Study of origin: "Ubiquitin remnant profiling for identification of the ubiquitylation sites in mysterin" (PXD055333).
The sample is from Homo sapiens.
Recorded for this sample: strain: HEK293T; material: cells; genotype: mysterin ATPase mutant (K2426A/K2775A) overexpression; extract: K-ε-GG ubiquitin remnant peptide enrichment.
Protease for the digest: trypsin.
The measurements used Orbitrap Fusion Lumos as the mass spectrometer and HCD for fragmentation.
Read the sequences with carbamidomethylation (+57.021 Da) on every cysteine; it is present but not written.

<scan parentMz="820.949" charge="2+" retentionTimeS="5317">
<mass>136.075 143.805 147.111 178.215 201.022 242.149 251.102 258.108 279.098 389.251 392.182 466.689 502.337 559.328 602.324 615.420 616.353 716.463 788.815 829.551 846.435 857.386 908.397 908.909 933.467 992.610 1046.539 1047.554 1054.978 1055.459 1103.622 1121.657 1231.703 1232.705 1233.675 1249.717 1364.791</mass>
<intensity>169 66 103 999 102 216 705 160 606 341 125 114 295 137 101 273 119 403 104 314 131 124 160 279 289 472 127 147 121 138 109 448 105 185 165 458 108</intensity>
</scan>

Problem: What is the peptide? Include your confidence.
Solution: {"DYIQEYLTLLK(gg)K": "probable, 95%"}

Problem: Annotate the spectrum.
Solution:
- y1, 147.11
- y2, 389.25
- y3, 502.34
- y4, 615.42
- y5, 716.46
- y6, 829.55
- y7, 992.61
- y8, 1121.66
- y9, 1249.72
- b2, 279.10
- b3, 392.18
- y9-H2O, 1231.70
- y9-H2O++, 616.35
- b7-NH3, 908.40
- a2, 251.10
- int(IQ), 242.15
- int(QE), 258.11
- Imm-Y, 136.08

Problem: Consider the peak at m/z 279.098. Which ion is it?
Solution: That peak, m/z 279.098, is b2: the first 2 residues (DY), charge 1+.

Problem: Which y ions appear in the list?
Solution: y1, y2, y3, y4, y5, y6, y7, y8 and y9.

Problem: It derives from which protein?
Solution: E3 ubiquitin-protein ligase RNF213 (RNF213, Q63HN8), residues 4148 to 4159.

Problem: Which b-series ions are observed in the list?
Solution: b2 and b3.